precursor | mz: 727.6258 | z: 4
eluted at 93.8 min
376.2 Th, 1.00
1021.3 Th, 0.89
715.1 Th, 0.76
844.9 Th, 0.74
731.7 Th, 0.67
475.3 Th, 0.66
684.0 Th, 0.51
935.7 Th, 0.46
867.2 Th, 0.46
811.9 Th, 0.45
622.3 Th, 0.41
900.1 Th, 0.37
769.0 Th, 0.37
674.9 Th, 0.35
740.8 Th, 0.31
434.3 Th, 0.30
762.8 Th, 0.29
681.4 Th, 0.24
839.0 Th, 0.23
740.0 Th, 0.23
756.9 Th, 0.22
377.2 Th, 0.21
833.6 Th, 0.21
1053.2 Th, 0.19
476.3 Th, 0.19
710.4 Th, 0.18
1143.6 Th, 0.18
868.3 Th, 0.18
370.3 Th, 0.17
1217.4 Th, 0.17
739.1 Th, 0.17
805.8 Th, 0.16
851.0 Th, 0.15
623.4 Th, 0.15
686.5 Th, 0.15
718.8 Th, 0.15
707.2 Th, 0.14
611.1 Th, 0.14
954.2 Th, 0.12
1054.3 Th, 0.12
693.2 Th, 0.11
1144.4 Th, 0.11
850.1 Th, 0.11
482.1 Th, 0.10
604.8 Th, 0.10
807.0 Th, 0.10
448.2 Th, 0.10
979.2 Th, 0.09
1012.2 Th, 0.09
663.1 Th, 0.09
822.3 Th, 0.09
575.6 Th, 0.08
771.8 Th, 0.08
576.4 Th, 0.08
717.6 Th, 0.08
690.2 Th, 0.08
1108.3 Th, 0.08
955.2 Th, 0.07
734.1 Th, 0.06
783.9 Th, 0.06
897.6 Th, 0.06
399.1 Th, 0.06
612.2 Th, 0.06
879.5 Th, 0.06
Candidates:
1. (+229.16)-AFYQQPDADTIGYVASEEAFVK(+229.16) (confidence 99%)
PTMs: a TMT 6/10/11-plex tag on the N-terminus and a TMT 6/10/11-plex tag on K22; Elemental formula: C128[13C]8H201N27[15N]2O41; Mass error: -0.1 ppm; Bond coverage: 15 of 21; Species: Mus musculus; Observed mass: 2906.474 Da; Residues whose order the peaks leave open: A1-F2, P6-A8, D9-T10
Interpreted peaks: y1 at 376.2, y17^2 at 1021.3, y11^2 at 715.1, y2 at 475.3, b15^2 at 935.7, b5 at 867.2, y3 at 622.3, b14^2 at 900.1, b12^2 at 769.0, b11^2 at 740.8, y1+i at 377.2, y2+i at 476.3, b19^2 at 1143.6, b5+i at 868.3, b20^2 at 1217.4, y3+i at 623.4, y10^2 at 686.5, b3 at 611.1, y4 at 693.2, y9^2 at 604.8, b2 at 448.2, b16^2 at 979.2, y5 or y13^2 at 822.3, y12^2 at 771.8, b18^2 at 1108.3, b3+i at 612.2, y14^2 at 879.5

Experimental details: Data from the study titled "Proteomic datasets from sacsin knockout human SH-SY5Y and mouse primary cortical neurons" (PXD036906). Source species: Mus musculus. Lysates acetone precipitated, reduced, alkylated, trypsin digested, TMT labelled and mixed, high pH reversed-phase fractionated into 24 concatenated fractions; nanoLC C18 on Orbitrap Fusion Lumos in SPS-MS3 mode. Digestion protease: trypsin. Fragmentation was carried out by CID. Fragment m/z values are accurate only to about 0.5.